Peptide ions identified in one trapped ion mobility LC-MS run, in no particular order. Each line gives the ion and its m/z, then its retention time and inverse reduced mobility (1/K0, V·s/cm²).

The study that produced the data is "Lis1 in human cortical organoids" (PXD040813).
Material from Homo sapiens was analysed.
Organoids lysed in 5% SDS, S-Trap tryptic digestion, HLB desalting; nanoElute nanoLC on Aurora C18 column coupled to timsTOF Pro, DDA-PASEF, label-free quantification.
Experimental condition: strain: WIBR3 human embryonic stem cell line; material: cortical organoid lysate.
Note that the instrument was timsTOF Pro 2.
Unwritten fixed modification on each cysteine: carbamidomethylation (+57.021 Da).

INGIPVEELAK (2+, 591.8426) RT 48.3 min; 1/K0 = 0.885
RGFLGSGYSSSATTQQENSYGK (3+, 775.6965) RT 31.7 min; 1/K0 = 0.871
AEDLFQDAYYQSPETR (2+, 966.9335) RT 53.0 min; 1/K0 = 1.080
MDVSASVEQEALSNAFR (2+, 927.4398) RT 63.9 min; 1/K0 = 1.094
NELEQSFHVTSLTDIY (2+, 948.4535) RT 71.0 min; 1/K0 = 1.093
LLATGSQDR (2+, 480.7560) RT 9.9 min; 1/K0 = 0.788
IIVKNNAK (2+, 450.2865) RT 3.9 min; 1/K0 = 0.833
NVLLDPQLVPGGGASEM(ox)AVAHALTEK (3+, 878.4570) RT 68.4 min; 1/K0 = 1.089
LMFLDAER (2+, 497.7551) RT 50.2 min; 1/K0 = 0.843
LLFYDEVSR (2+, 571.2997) RT 52.4 min; 1/K0 = 0.866
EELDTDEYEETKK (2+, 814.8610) RT 19.1 min; 1/K0 = 0.989
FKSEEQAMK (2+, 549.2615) RT 6.7 min; 1/K0 = 0.848
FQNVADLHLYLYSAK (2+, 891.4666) RT 60.0 min; 1/K0 = 1.132
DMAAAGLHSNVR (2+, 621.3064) RT 18.1 min; 1/K0 = 0.924
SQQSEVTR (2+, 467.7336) RT 0.1 min; 1/K0 = 0.747
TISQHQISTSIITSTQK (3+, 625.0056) RT 34.9 min; 1/K0 = 0.871
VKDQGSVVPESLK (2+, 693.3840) RT 22.3 min; 1/K0 = 0.967
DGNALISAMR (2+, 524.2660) RT 41.9 min; 1/K0 = 0.818
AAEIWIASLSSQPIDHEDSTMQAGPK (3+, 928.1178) RT 62.3 min; 1/K0 = 1.035
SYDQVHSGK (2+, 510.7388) RT 1.2 min; 1/K0 = 0.816
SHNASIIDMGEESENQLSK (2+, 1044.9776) RT 43.6 min; 1/K0 = 1.133
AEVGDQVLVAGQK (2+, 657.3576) RT 30.8 min; 1/K0 = 0.912
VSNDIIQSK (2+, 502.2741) RT 15.5 min; 1/K0 = 0.787
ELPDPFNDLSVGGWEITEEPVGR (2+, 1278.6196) RT 91.0 min; 1/K0 = 1.228
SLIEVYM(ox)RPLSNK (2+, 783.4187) RT 41.3 min; 1/K0 = 1.002
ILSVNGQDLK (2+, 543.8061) RT 32.6 min; 1/K0 = 0.877
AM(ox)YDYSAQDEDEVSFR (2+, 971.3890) RT 43.4 min; 1/K0 = 1.063
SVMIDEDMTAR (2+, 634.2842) RT 36.5 min; 1/K0 = 0.891
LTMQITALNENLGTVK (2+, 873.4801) RT 61.2 min; 1/K0 = 1.066
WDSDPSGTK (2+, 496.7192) RT 10.1 min; 1/K0 = 0.763
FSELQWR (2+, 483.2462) RT 40.5 min; 1/K0 = 0.797
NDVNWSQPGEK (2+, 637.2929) RT 20.7 min; 1/K0 = 0.876
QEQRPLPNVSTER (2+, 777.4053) RT 17.7 min; 1/K0 = 0.984
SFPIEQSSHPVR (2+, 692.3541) RT 22.4 min; 1/K0 = 0.951
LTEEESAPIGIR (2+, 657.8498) RT 36.3 min; 1/K0 = 0.916
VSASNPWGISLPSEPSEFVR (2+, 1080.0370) RT 74.8 min; 1/K0 = 1.152